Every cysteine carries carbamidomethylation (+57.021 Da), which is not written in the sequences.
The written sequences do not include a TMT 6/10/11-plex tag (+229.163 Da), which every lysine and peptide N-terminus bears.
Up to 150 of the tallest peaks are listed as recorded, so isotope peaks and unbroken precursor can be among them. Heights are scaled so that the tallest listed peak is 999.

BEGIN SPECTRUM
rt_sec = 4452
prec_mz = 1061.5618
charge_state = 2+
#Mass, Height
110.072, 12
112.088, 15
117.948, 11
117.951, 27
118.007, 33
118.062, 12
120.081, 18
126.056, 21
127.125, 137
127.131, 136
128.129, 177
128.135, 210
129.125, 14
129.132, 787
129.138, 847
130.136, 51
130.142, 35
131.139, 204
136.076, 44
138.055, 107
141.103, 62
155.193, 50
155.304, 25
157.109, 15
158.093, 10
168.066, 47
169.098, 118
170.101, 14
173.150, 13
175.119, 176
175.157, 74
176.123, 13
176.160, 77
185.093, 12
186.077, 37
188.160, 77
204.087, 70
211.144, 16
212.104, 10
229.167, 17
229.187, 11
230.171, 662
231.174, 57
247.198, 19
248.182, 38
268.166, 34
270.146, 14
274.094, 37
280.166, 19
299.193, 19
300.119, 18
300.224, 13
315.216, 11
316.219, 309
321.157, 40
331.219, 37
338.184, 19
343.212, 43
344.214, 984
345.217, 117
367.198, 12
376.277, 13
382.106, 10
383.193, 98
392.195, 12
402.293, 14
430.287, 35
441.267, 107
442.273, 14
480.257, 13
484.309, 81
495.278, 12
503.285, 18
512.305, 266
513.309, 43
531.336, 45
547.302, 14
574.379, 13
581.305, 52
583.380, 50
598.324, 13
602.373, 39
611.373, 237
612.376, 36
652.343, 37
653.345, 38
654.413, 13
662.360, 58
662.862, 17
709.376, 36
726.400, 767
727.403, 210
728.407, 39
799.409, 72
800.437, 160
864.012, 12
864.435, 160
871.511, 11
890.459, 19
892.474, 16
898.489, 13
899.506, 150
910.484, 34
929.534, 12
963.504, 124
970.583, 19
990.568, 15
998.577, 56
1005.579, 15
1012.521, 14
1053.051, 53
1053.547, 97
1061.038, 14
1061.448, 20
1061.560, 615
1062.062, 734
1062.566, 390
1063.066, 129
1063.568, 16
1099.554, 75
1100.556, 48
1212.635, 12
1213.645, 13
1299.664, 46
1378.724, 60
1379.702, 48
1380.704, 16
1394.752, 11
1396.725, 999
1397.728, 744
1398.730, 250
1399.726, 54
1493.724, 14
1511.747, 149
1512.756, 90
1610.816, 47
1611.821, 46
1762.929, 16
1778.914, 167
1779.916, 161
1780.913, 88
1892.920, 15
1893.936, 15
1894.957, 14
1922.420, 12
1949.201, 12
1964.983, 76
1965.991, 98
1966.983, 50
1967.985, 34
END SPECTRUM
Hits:
1. NPAVDPSISNVFATAAYR 99%
Precursor error: +1.5 ppm
Bond coverage: 15 of 17
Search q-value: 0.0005
From protein: Myeloid-specific peroxidase (mpx, I3J6I9)
Protein's organism: Oreochromis niloticus
Cleavage: one end was not made by the enzyme
Annotated peaks: y13 (1396.725); b1 (344.214); reporter (129.138); reporter (129.132); b5 (726.400); y13 M+1 (1397.728); precursor++ M+1 (1062.062); tag ion (230.171); precursor++ (1061.560); precursor++ M+2 (1062.566); a1 (316.219); b3 (512.305); y13 M+2 (1398.730); b4 (611.373); reporter (128.135); b5 M+1 (727.403); reporter (131.139); reporter (128.129); y1 (175.119); y17 (1778.914); y17 M+1 (1779.916); y14 (1511.747); reporter (127.125); reporter (127.131); precursor++ M+3 (1063.066); int(PA) (169.098); b1 M+1 (345.217); b2 (441.267); int(PAVD) (383.193); precursor-NH3++ M+1 (1053.547); y14 M+1 (1512.756); y17 M+2 (1780.913); a3 (484.309); y10 (1099.554); y7 (799.409); int(PA-CO) (141.103); y13-H2O (1378.724); tag ion M+1 (231.174); y13 M+3 (1399.726); precursor-NH3++ (1053.051); y5 (581.305); reporter (130.136); a4 (583.380); y13-NH3 (1379.702); y10 M+1 (1100.556); y15 (1610.816); y15 M+1 (1611.821); y12 (1299.664); imm. Y (136.076); b3 M+1 (513.309); y2-NH3 (321.157); b5 M+2 (728.407); y6 (652.343); b5-NH3 (709.376); b4 M+1 (612.376); reporter (130.142); b7 (910.484); int(PAV) (268.166); y2 (338.184); imm. F (120.081); int(DPS) (300.119); y13-NH3 M+1 (1380.704); b7-H2O (892.474); imm. R-NH3 (112.088); y1-H2O (157.109); int(PA) M+1 (170.101); reporter (129.125); b2 M+1 (442.273); y9 (1012.521); y11 M+1 (1213.645); y1 M+1 (176.123); int(PSISNV) (598.324); y4 (480.257); y3-NH3 (392.195); y11 (1212.635); int(PS) (185.093); b3-NH3 (495.278); y1-NH3 (158.093)

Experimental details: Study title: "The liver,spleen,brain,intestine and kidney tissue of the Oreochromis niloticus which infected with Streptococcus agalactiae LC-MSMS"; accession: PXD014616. The biological material was derived from Oreochromis niloticus niloticus. Recorded for this sample: fraction: 5. Proteins were digested with trypsin. Fragmentation by HCD; spectra measured on Q Exactive.